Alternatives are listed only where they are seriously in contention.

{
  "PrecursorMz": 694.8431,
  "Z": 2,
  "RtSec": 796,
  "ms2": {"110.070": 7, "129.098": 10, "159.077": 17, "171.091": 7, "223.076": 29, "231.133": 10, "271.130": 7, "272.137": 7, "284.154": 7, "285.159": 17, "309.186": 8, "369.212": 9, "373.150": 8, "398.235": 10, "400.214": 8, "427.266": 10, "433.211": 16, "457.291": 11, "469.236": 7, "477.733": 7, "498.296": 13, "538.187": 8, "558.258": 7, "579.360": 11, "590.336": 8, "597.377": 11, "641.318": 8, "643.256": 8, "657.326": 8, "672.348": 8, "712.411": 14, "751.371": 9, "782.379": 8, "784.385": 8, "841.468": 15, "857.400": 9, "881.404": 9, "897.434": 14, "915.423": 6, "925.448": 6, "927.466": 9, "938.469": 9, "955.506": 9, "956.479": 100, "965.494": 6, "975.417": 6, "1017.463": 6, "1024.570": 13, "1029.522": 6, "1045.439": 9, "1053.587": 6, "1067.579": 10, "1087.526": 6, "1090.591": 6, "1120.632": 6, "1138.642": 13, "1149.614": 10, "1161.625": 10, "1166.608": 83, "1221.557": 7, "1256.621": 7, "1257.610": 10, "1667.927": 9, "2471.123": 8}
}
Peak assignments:
mz,ion
223.076,y2
433.211,y4
285.159,b3
398.235,b4
597.377,b6
712.411,b7
841.468,b8
956.479,b9
1166.608,b11
657.326,b12++
159.077,y2-CH4SO
369.212,y4-CH4SO
1087.526,y10-NH3
579.360,b6-H2O
938.469,b9-H2O
1149.614,b11-NH3
427.266,int(GQLK)
Interpretation: VGQLKADEDPIM(ox)G
Match confidence: 99%
Chemical formula: C58H97N15O22S | Bond coverage: 8 of 12 | Source protein: Nuclear transport factor 2 (NUTF2, P61970) | Protein's organism: Homo sapiens | Precursor neutral mass: 1387.672 Da | Residues whose order the peaks leave open: V1-Q3, K5-A6, P10-I11

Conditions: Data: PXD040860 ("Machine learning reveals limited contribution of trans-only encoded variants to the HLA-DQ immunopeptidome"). The material is from Homo sapiens. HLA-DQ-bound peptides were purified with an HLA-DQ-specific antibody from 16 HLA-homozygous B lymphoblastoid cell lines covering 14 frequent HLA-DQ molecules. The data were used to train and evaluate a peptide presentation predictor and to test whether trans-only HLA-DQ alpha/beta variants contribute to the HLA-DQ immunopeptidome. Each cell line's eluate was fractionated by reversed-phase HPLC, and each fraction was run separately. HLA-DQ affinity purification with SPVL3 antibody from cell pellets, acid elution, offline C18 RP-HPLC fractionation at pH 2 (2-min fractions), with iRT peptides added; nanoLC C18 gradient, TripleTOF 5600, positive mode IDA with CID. Conditions of this sample: run type: fraction series; strain: IHW09063; material: HLA-homozygous B lymphoblastoid cells; medium: RPMI with 15% fetal bovine serum and sodium pyruvate; extract: HLA-DQ-bound peptides (SPVL3 antibody affinity eluate); fraction: RP-HPLC fraction 19. The workflow contained no protease digestion step. Spectrometer: TripleTOF 5600.